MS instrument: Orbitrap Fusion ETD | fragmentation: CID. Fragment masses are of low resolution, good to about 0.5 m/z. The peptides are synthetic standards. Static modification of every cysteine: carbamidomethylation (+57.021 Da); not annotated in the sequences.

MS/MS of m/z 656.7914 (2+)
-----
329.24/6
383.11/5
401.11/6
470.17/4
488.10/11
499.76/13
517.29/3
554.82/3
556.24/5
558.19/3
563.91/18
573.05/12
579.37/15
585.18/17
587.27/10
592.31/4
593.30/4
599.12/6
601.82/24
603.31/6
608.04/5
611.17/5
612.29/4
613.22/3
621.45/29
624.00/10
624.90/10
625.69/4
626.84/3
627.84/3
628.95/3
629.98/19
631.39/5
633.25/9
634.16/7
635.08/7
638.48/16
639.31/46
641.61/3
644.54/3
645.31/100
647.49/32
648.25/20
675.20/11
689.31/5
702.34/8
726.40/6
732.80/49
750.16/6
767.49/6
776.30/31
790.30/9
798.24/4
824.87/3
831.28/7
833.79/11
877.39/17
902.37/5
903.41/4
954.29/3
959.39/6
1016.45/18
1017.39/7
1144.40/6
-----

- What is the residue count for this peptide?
  It contains 13 residues.

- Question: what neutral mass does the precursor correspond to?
  By the relation M = (m/z − 1.00728) × 2, M is 1311.568 Da.

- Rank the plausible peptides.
  APQGGAEDEEGPR
Confidence in the match: 99%
Also possible: -

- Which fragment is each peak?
  329.24  y3
587.27  y5
702.34  y6
831.28  y7
902.37  y8
959.39  y9
1016.45  y10
1144.40  y11
573.05  y11^2
621.45  y12^2
611.17  b7
726.40  b8
499.76  y10-H2O^2
563.91  y11-H2O^2
593.30  b7-H2O
383.11  a5
647.49  precursor-H2O^2
1017.39  y10+i